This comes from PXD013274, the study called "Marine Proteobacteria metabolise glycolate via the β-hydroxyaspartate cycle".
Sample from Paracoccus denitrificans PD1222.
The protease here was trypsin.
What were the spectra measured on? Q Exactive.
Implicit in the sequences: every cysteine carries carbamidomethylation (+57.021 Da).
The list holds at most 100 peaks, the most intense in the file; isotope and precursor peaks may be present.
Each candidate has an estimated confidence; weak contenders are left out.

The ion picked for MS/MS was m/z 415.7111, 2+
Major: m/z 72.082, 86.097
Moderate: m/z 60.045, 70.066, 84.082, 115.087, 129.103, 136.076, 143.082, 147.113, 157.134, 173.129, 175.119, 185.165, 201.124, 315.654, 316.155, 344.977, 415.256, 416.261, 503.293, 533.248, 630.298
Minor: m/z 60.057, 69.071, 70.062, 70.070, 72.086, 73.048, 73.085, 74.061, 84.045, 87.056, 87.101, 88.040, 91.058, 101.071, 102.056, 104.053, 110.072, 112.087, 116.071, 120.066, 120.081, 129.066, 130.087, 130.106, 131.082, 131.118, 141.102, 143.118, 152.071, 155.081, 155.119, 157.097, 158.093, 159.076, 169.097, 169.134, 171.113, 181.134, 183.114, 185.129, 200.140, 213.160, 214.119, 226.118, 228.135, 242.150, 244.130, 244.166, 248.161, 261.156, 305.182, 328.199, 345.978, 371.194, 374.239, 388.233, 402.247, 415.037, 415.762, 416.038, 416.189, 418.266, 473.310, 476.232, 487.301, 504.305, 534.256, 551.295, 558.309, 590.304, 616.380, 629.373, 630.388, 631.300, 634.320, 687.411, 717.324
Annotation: 175.12 y1; 533.25 y4; 630.30 y5; 315.65 y5++; 201.12 b2; 158.09 y1-NH3; 183.11 b2-H2O; 173.13 a2; 155.08 internal PG; 60.05 imm. S; 70.07 imm. P; 86.10 imm. L/I; 88.04 imm. D; 112.09 imm. R-NH3; 87.10 imm. L/I isotope; 316.16 y5++ isotope; 534.26 y4 isotope; 631.30 y5 isotope
Candidates: {"LSPGWDR": 0.99}
PTMs: none
Share of listed intensity explained: 48%
Bonds covered: 3 of 6
Residues the ladder does not order: L1-S2, G4-D6
Likely co-fragmented peptide: AAALTLNR (2+, m/z 415.25): 143.08 b2; 214.12 b3; 402.25 y3; 503.29 y4; 616.38 y5; 687.41 y6